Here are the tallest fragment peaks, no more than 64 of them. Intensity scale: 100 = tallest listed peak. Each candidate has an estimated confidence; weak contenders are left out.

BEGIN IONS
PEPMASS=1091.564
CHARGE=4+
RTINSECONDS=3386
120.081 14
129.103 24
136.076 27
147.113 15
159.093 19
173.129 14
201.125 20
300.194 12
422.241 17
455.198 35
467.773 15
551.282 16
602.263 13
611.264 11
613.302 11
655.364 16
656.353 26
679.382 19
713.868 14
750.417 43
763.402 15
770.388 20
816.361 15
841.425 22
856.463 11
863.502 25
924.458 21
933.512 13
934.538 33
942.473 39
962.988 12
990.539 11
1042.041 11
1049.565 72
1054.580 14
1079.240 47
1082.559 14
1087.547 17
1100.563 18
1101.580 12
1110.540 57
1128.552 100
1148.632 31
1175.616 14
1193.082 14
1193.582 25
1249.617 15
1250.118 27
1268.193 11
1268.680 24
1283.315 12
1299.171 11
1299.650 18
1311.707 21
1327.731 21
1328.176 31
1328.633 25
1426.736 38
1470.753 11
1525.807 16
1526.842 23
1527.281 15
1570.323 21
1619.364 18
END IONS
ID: TVVFAHDATWPPMEFVDANKQIVGLAVDYVDAIAKEAGFK, 99%
Modified residues: none; Chemical formula: C202H304N48O58S; Monoisotopic mass: 4362.2035 Da; Intensity explained: 74%; Cleavages seen: 24 of 39; Protein: Amino acid ABC transporter, periplasmic amino acid-binding protein (DVU_1238, Q72CP5); Location: 24-63; Order taken from the database: T1-V2, F4-H6, P12-V16, D17-Q21, G24-A26, A37-F39
Explained peaks:
147.11 → y1
422.24 → y4
551.28 → y5
679.38 → y6
750.42 → y7
863.50 → y8
934.54 → y9
467.77 → y9++
1049.57 → y10
1148.63 → y11
1311.71 → y12
656.35 → y12++
1426.74 → y13
713.87 → y13++
1525.81 → y14
763.40 → y14++
933.51 → y18++
1268.19 → y24++
1079.24 → y30+++
201.13 → b2
300.19 → b3
655.36 → b6
770.39 → b7
841.43 → b8
942.47 → b9
1128.55 → b10
613.30 → b11++
1193.08 → b21++
1249.62 → b22++
1299.17 → b23++
129.10 → y1-H2O
924.46 → b9-H2O
1110.54 → b10-H2O
173.13 → a2
1100.56 → a10
455.20 → int. PPME
120.08 → F immonium
136.08 → Y immonium
159.09 → W immonium
1193.58 → b21++ isotope
1250.12 → b22++ isotope

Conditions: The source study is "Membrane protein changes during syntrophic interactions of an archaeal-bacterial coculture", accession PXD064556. The study's record names Nitratidesulfovibrio vulgaris str. Hildenborough and Methanococcus maripaludis S2. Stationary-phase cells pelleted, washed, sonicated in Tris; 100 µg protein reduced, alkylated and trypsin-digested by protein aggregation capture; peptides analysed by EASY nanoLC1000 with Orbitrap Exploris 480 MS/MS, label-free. Conditions of this sample: material: whole cells; medium: CCMA medium, anaerobic, 37 °C; time: stationary phase. Protease for the digest: trypsin. Acquisition: HCD on Orbitrap Exploris 480.